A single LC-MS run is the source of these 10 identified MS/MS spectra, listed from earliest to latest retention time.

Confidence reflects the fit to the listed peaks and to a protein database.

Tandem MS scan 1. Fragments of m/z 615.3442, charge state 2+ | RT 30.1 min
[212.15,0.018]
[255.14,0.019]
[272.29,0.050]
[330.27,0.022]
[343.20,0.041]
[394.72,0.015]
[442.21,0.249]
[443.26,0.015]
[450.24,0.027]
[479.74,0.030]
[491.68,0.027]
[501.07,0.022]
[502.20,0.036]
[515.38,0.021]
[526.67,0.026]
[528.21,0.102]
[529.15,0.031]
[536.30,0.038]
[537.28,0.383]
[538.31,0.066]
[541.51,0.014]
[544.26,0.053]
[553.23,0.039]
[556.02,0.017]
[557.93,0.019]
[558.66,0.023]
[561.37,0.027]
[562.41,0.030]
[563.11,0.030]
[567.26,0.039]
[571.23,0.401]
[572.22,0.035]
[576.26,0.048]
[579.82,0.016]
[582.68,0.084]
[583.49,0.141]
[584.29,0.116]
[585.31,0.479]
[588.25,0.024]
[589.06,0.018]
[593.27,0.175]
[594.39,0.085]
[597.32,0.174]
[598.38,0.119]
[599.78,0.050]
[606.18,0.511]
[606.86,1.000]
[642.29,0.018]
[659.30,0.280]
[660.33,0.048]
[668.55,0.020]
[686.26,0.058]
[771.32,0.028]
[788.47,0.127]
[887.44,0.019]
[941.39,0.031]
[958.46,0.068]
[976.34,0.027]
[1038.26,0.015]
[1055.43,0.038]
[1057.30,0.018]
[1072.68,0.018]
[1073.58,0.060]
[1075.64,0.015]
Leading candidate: [TMT6plex]-TGRDEVAPR 99%
PTMs: a TMT 6/10/11-plex tag on the N-terminus
Elemental formula: C48[13C]4H89N16[15N]O17
Species: Paratrimastix pyriformis
Peaks accounted for: prec-H2O^2 = 606.18; y5 = 571.23; b4 = 659.30; y4 = 442.21; b5 = 788.47; b8^2 = 528.21; b7 = 958.46; y6 = 686.26; b3 = 544.26; b4 isotope = 660.33; y3 = 343.20; y5-H2O = 553.23; b8 = 1055.43; y5 isotope = 572.22; b7-NH3 = 941.39; b5-NH3 = 771.32; y8^2 = 450.24; b6 = 887.44; b4-NH3 = 642.29; y4 isotope = 443.26

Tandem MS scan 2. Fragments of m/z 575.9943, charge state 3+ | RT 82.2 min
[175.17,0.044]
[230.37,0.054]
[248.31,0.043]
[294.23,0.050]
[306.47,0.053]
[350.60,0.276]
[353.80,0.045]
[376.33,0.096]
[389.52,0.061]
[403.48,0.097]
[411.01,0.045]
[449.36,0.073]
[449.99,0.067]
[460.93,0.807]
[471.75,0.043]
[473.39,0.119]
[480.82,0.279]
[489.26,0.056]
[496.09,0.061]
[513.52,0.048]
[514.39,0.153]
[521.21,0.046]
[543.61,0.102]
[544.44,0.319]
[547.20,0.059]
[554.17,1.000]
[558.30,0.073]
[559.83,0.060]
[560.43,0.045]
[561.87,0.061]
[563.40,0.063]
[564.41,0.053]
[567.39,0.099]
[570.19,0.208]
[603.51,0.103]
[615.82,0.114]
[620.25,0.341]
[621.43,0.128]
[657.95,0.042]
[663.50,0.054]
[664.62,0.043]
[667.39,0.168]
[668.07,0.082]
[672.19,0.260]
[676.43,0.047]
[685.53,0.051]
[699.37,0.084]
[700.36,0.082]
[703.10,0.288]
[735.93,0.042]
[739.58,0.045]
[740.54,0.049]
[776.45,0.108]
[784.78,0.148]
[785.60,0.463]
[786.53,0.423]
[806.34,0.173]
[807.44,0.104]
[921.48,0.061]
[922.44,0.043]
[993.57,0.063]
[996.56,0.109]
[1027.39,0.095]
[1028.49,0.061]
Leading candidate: [TMT6plex]-K[TMT6plex]FADADVQAFR 99%
PTMs: a TMT 6/10/11-plex tag on the N-terminus and a TMT 6/10/11-plex tag on K1
Elemental formula: C73[13C]8H126N18[15N]2O21
Species: Paratrimastix pyriformis
Peaks accounted for: b6^2 = 554.17; b4^2 or y8^2 = 460.93; y5 = 620.25; b9^2 = 703.10; y7 = 806.34; b8^2 = 667.39; y5 isotope = 621.43; b10^2 = 776.45; y7 isotope = 807.44; b7^2 = 603.51; b3^2 or y7^2 = 403.48; y3-NH3 = 376.33; y8 = 921.48; b1^2 = 294.23; y4 = 521.21; y1 = 175.17; y8 isotope = 922.44

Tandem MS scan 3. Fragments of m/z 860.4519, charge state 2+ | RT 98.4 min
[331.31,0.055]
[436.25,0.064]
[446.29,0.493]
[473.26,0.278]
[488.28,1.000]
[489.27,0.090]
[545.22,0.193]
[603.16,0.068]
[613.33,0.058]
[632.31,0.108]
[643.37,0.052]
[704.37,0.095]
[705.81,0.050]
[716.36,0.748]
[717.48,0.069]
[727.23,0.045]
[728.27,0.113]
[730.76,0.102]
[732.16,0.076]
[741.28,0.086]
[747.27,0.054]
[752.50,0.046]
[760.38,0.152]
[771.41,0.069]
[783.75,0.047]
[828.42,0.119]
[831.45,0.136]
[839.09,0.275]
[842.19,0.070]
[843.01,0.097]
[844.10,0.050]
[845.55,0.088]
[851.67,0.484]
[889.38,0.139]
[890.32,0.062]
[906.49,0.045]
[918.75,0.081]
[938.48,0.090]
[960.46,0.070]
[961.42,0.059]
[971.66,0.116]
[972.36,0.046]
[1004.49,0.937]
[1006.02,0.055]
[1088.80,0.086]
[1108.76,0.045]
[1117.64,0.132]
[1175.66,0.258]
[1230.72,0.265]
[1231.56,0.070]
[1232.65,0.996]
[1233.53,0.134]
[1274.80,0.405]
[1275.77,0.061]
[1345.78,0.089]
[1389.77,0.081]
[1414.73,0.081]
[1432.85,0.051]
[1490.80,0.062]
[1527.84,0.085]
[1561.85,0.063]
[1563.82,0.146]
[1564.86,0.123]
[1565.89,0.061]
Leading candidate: [TMT6plex]-TDVSQEDIDLSIR 99%
PTMs: a TMT 6/10/11-plex tag on the N-terminus
Elemental formula: C69[13C]4H123N18[15N]O28
Species: Paratrimastix pyriformis
Peaks accounted for: y4 = 488.28; b9 = 1232.65; b7 = 1004.49; y6 = 716.36; b2 = 446.29; prec-H2O^2 = 851.67; y11 = 1274.80; y10 = 1175.66; b3 = 545.22; b5 = 760.38; b6 = 889.38; y7 = 831.45; b9 isotope = 1233.53; b8 = 1117.64; b4 = 632.31; y4 isotope = 489.27; b10 = 1345.78; y9 = 1088.80; b12-H2O = 1527.84; b11-H2O = 1414.73; y12 = 1389.77; y8 = 960.46; y6 isotope = 717.48; y5 = 603.16; b6 isotope = 890.32; y11 isotope = 1275.77; b1 = 331.31; b11 = 1432.85

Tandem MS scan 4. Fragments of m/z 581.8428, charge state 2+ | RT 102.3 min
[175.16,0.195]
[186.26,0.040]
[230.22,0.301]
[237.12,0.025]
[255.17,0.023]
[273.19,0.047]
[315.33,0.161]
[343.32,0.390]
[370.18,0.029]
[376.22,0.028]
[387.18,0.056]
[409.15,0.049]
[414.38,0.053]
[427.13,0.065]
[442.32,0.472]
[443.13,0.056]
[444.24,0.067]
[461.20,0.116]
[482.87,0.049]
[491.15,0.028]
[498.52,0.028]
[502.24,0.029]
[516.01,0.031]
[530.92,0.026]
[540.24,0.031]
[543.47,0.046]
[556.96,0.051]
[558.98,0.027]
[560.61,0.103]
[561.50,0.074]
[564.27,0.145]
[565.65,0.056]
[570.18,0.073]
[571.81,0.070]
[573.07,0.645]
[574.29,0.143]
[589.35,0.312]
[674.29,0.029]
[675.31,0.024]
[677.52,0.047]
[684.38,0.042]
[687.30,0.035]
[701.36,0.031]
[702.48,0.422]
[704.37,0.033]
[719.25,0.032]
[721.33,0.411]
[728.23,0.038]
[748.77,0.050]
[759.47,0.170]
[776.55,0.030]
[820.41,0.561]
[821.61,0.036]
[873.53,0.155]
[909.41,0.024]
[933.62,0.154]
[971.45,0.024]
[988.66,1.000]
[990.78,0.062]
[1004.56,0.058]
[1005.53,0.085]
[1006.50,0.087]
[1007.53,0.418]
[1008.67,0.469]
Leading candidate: [TMT6plex]-LVFLGNDR 99%
PTMs: a TMT 6/10/11-plex tag on the N-terminus
Elemental formula: C50[13C]4H88N13[15N]O14
Species: Paratrimastix pyriformis
Peaks accounted for: b7 = 988.66; prec-H2O^2 = 573.07; y7 = 820.41; b2 = 442.32; b4 = 702.48; y6 = 721.33; b1 = 343.32; b3 = 589.35; y1 = 175.16; b5 = 759.47; a1 = 315.33; b6 = 873.53; y5 = 574.29; y4 = 461.20; y4-NH3 = 444.24; y3-NH3 = 387.18; a2 = 414.38; y2-NH3 = 273.19; b4-H2O = 684.38; y7 isotope = 821.61; y6-NH3 = 704.37; b7-NH3 = 971.45

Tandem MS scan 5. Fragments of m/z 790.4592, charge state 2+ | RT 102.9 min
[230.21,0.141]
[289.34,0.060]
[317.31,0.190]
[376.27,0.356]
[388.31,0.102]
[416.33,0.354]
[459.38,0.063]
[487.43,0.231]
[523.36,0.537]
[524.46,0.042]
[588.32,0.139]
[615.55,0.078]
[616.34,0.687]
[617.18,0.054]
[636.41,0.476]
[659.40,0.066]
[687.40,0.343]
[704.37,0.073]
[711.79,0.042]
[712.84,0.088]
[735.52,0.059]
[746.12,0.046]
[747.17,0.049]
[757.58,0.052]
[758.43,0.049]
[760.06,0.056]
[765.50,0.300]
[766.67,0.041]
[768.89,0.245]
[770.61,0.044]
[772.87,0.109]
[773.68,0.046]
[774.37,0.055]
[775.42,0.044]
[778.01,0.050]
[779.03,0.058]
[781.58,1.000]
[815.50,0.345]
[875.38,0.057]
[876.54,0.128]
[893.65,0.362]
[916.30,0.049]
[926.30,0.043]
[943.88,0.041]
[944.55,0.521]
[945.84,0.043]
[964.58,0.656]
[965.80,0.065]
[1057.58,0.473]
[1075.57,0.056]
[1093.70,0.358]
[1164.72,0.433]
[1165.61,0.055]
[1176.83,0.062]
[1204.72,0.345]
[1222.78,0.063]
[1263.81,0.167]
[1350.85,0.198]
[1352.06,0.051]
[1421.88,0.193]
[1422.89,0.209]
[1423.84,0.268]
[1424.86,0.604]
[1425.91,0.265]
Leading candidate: [TMT6plex]-SVAEAQELFK[TMT6plex] 99%
PTMs: a TMT 6/10/11-plex tag on the N-terminus and a TMT 6/10/11-plex tag on K10
Elemental formula: C66[13C]8H120N14[15N]2O21
Species: Paratrimastix pyriformis
Peaks accounted for: prec-H2O^2 = 781.58; b4 = 616.34; y6 = 964.58; y2 = 523.36; b7 = 944.55; y3 = 636.41; b8 = 1057.58; y8 = 1164.72; y5 = 893.65; y7 = 1093.70; y1 = 376.27; b2 = 416.33; b6 = 815.50; b9 = 1204.72; b5 = 687.40; y4 = 765.50; b3 = 487.43; b1 = 317.31; y9 = 1263.81; a4 = 588.32; y5-NH3 = 876.54; a2 = 388.31; a5 = 659.40; a3 = 459.38; a1 = 289.34; y7-H2O = 1075.57; y8 isotope = 1165.61; b4 isotope = 617.18; y2 isotope = 524.46; y4 isotope = 766.67

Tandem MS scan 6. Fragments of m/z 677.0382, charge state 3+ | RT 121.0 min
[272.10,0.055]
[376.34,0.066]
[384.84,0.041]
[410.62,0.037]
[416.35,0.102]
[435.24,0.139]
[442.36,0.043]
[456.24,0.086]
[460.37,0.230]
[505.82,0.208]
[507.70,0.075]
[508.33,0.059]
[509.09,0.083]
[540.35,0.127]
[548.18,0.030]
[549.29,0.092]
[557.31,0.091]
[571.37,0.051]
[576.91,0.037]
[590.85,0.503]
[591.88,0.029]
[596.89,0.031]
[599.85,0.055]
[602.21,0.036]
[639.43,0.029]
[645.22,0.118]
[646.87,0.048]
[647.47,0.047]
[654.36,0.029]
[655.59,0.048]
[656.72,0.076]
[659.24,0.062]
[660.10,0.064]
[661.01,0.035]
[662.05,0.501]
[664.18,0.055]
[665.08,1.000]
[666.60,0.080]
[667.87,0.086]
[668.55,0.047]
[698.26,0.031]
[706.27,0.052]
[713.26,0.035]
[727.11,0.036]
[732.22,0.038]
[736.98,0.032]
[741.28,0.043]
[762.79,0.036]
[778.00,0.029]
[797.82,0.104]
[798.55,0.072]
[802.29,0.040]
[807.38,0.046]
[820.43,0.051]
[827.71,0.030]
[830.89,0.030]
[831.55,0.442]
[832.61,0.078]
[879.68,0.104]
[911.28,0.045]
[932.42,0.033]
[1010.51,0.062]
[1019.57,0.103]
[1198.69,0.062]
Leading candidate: [TMT6plex]-IVDPPC[Carbamidomethyl]VSTPSVLYPR 99%
PTMs: a TMT 6/10/11-plex tag on the N-terminus and carbamidomethylation on C6
Elemental formula: C89[13C]4H150N21[15N]O26S
Species: Paratrimastix pyriformis
Peaks accounted for: b9-H2O^2 = 590.85; y7 = 831.55; b7^2 = 505.82; y3 = 435.24; b8-H2O^2 or b3-NH3 = 540.35; b13^2 = 797.82; b14^2 = 879.68; y9 = 1019.57; y7^2 = 416.35; b8^2 = 549.29; b3 = 557.31; b6^2 = 456.24; y7 isotope = 832.61; b9 = 1198.69; b7 = 1010.51; b9^2 = 599.85; y2 = 272.10; y5 = 647.47; b2 = 442.36; y8 = 932.42; y13^2 = 736.98; b4 = 654.36

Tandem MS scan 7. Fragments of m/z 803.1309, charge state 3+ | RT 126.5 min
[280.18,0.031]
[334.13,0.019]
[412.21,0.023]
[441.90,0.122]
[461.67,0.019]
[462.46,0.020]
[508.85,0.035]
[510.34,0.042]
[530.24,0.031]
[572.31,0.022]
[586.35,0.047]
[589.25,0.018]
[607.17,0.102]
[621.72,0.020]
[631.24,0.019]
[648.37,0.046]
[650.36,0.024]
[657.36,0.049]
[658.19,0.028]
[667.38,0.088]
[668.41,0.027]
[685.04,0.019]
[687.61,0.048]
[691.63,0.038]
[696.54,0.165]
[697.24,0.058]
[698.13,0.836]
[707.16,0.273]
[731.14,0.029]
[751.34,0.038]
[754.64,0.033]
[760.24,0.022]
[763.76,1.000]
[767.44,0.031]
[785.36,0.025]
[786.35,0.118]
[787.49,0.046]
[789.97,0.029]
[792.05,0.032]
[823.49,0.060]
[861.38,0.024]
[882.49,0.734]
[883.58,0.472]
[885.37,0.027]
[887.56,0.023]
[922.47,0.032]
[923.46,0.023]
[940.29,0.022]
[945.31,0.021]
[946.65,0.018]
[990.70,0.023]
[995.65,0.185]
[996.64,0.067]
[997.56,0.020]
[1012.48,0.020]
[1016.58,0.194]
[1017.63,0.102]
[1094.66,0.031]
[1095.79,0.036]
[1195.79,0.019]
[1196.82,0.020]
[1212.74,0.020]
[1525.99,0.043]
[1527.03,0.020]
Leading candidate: [TMT6plex]-SLGVSQSGAPVTVLPPTEAVLR 90%
PTMs: a TMT 6/10/11-plex tag on the N-terminus
Elemental formula: C104[13C]4H184N27[15N]O33
Species: Paratrimastix pyriformis
Peaks accounted for: b14^2 = 763.76; b13-H2O^2 = 698.13; y8 = 882.49; y8 isotope = 883.58; b13^2 = 707.16; b9 = 1016.58; y9 = 995.65; y13^2 = 696.54; y8^2 = 441.90; b11^2 = 607.17; b9 isotope = 1017.63; y9 isotope = 996.64; b12^2 = 657.36; b4 = 586.35; b14 = 1525.99; b14-H2O^2 = 754.64; y7-H2O = 767.44; y10 = 1094.66; y7 = 785.36; b2-H2O = 412.21; b11 = 1212.74; b14 isotope = 1527.03; y11 = 1195.79

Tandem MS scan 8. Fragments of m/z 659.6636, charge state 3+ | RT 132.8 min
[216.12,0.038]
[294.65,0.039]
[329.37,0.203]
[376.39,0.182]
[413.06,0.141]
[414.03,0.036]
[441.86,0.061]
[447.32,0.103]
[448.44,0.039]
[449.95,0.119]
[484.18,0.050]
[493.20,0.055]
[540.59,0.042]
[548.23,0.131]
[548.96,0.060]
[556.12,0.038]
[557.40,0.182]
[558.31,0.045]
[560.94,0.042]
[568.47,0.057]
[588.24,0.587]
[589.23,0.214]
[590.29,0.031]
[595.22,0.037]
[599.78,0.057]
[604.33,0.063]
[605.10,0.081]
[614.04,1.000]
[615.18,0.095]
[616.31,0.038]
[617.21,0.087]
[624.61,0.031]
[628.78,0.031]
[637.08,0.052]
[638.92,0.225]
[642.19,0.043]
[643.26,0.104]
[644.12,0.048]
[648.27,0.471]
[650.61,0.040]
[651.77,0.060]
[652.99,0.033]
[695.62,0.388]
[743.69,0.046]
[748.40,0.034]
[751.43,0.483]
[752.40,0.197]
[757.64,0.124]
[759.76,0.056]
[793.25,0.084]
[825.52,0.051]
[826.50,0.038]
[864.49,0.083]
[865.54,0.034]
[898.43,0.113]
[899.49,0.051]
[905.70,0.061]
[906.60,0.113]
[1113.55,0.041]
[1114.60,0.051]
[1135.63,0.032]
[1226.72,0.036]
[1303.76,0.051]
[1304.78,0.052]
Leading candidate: [TMT6plex]-FC[Carbamidomethyl]DVFSQLYPTNTR 90%
PTMs: a TMT 6/10/11-plex tag on the N-terminus and carbamidomethylation on C2
Elemental formula: C86[13C]4H134N21[15N]O26S
Species: Paratrimastix pyriformis
Peaks accounted for: y10^2 or b8^2 = 614.04; y5 = 588.24; y6 or b4 = 751.43; b9^2 = 695.62; y5 isotope = 589.23; b7^2 = 557.40; y6^2 or b4^2 = 376.39; b7-H2O^2 = 548.23; b5^2 = 449.95; b5 = 898.43; y7 = 864.49; b8-H2O^2 or y10-H2O^2 = 605.10; b5 isotope = 899.49; b7 = 1113.55; y5^2 = 294.65; y7 isotope = 865.54

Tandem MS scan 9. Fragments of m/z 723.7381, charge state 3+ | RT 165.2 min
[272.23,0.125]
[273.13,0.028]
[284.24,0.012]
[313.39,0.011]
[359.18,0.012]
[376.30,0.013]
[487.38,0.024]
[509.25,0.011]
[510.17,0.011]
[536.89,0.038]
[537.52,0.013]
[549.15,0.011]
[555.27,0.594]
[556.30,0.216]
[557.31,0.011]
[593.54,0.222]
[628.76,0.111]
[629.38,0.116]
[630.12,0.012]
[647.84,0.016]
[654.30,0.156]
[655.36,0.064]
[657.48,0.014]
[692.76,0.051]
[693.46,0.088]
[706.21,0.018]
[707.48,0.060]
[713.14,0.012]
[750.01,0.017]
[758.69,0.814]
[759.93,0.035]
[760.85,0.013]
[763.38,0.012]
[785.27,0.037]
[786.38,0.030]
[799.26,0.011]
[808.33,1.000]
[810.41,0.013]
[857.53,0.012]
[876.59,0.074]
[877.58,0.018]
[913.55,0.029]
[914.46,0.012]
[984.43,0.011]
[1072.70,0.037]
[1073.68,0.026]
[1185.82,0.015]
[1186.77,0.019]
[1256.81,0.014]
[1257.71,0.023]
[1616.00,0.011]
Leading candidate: [TMT6plex]-ALFSDLPVIAQMVPADPR 99%
PTMs: a TMT 6/10/11-plex tag on the N-terminus
Elemental formula: C96[13C]4H162N23[15N]O27S
Species: Paratrimastix pyriformis
Peaks accounted for: b13^2 = 808.33; b12^2 = 758.69; y5 = 555.27; b9^2 = 593.54; y5 isotope = 556.30; y6 = 654.30; y2 = 272.23; b10^2 = 629.38; b6 = 876.59; y6 isotope = 655.36; b11^2 = 692.76; b8^2 = 536.89; b8 = 1072.70; y8 = 913.55; b8 isotope = 1073.68; b7^2 = 487.38; b6 isotope = 877.58; b10 = 1256.81; y8 isotope = 914.46

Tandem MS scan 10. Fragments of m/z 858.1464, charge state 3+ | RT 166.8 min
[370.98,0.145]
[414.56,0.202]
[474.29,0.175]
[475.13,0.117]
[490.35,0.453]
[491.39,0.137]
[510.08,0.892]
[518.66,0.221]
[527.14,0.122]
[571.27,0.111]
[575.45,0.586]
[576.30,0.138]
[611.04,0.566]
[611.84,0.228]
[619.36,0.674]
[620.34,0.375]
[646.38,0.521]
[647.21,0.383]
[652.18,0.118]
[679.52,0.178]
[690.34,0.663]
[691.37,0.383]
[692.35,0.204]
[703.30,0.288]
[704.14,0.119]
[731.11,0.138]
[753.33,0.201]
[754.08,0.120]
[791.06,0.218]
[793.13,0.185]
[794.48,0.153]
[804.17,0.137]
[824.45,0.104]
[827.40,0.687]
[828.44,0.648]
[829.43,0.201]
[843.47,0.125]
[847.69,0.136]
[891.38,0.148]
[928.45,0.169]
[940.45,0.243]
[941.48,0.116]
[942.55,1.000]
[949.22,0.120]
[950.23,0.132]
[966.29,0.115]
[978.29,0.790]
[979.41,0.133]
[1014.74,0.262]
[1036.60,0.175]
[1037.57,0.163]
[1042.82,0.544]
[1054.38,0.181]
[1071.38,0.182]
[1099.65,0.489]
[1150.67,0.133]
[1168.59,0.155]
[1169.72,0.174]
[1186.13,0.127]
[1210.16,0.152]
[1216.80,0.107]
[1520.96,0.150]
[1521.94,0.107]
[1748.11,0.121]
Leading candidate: [TMT6plex]-FMGLDATALAALDILHAEGGK[TMT6plex] 99%
PTMs: a TMT 6/10/11-plex tag on the N-terminus and a TMT 6/10/11-plex tag on K21
Elemental formula: C110[13C]8H192N26[15N]2O33S
Species: Paratrimastix pyriformis
Peaks accounted for: y6 = 827.40; y4 = 619.36; y5 = 690.34; b9^2 = 575.45; b10^2 = 611.04; b11^2 = 646.38; y3 = 490.35; y5 isotope = 691.37; b12^2 or y12-H2O^2 = 703.30; y7 = 940.45; b8 or y8-NH3 = 1036.60; y9 = 1168.59; y3 isotope = 491.39; y9-H2O = 1150.67; y7 isotope = 941.48

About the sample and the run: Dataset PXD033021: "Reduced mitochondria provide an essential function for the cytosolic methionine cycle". The sample analysed here came from Paratrimastix pyriformis. Proteolytic enzyme: trypsin. Instrument used: Orbitrap Fusion. Fragmentation used: CID. The fragment scans are low resolution (about ±0.5 m/z).